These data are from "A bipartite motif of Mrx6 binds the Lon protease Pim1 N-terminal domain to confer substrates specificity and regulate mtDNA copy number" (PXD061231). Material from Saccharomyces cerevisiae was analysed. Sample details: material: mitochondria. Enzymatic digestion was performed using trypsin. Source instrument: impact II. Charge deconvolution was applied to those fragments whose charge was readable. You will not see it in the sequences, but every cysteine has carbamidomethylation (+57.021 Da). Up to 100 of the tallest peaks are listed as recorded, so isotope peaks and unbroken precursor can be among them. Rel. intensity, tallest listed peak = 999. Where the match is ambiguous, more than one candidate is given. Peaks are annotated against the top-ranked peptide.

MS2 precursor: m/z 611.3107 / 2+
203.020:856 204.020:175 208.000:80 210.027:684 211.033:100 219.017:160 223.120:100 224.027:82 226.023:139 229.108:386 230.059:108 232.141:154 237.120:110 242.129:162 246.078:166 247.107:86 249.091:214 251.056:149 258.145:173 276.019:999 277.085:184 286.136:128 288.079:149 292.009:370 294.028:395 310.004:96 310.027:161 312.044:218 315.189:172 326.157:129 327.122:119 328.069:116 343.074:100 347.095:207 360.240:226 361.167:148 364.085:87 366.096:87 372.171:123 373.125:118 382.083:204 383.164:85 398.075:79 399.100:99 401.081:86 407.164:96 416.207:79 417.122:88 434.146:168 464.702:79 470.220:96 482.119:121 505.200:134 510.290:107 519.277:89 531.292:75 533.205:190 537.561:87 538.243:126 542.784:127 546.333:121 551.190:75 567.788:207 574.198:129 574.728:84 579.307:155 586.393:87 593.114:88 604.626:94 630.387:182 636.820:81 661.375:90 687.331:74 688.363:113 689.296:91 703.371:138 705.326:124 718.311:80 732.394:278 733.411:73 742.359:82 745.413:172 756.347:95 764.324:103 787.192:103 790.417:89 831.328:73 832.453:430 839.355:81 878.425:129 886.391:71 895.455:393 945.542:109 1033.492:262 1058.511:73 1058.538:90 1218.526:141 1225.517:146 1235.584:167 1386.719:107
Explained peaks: y8 at 832.453, a2 at 249.091, b2 at 277.085, y6 at 630.387, y7 at 745.413, p-CH4SO(2+) at 579.307, y9 at 945.542
Proposed sequence: M(ox)ELSDGSVVIR (prob. 90%)
Calculated mass: 1220.6071 Da | Bond coverage: 4 of 10 | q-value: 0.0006 | Source protein: Large ribosomal subunit protein bL31m (MRPL36, P36531) | Residues: 49-59 | Taxon: Saccharomyces cerevisiae | Observed mass: 1220.607 Da | Residues the ladder does not order: M1-E2, G6-R11